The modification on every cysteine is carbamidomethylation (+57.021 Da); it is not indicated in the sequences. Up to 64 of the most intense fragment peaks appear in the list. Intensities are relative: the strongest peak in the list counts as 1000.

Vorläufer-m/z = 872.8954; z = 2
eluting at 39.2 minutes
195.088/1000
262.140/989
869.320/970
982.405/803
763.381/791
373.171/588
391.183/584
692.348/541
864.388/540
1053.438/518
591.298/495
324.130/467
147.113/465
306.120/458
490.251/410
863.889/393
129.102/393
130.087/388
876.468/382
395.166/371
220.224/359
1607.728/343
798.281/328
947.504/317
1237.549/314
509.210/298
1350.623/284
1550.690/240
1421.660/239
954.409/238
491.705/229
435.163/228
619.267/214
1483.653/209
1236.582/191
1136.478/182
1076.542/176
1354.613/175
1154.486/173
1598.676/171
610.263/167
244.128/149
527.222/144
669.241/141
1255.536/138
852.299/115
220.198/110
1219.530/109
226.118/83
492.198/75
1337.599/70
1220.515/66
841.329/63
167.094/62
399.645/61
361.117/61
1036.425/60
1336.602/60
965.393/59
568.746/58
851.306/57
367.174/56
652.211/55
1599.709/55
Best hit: HGEANCEAIATTVEDK
Reliability: 99%
Precursor mass error: +1.6 ppm | Share of listed intensity explained: 92% | Bond coverage: 15 of 15 | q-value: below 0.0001 | Protein: Protein Obscurin (Obsc, A8DYP0) | Organism: Drosophila melanogaster | Precursor neutral mass: 1743.776 Da | Residues whose order the peaks leave open: none
Labelled peaks: 129.102 -> y1-H2O, 130.087 -> y1-NH3, 147.113 -> y1, 167.094 -> a2, 195.088 -> b2, 244.128 -> y2-H2O, 262.140 -> y2, 306.120 -> b3-H2O, 324.130 -> b3, 361.117 -> int(CEA), 367.174 -> a4, 373.171 -> y3-H2O, 391.183 -> y3, 395.166 -> b4, 435.163 -> b8^2+, 490.251 -> y4, 491.705 -> b9^2+, 509.210 -> b5, 527.222 -> b10^2+, 568.746 -> b11-H2O^2+, 591.298 -> y5, 619.267 -> b12-H2O^2+, 652.211 -> b6-NH3, 669.241 -> b6, 692.348 -> y6, 763.381 -> y7, 798.281 -> b7, 841.329 -> a8, 851.306 -> b8-H2O, 852.299 -> b8-NH3, 863.889 -> p-H2O^2+, 864.388 -> p-NH3^2+, 869.320 -> b8, 876.468 -> y8, 947.504 -> y9, 954.409 -> a9, 982.405 -> b9, 1036.425 -> b10-NH3, 1053.438 -> b10, 1076.542 -> y10, 1136.478 -> b11-H2O, 1154.486 -> b11, 1236.582 -> y11, 1255.536 -> b12, 1336.602 -> b13-H2O, 1337.599 -> b13-H2O 13C, 1350.623 -> y12, 1354.613 -> b13, 1421.660 -> y13, 1483.653 -> b14, 1550.690 -> y14, 1598.676 -> b15, 1607.728 -> y15

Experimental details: Origin (species): Drosophila melanogaster. Sample conditions: material: flight muscle. The digest was prepared with trypsin. Data were collected with HCD fragmentation on Q Exactive HF.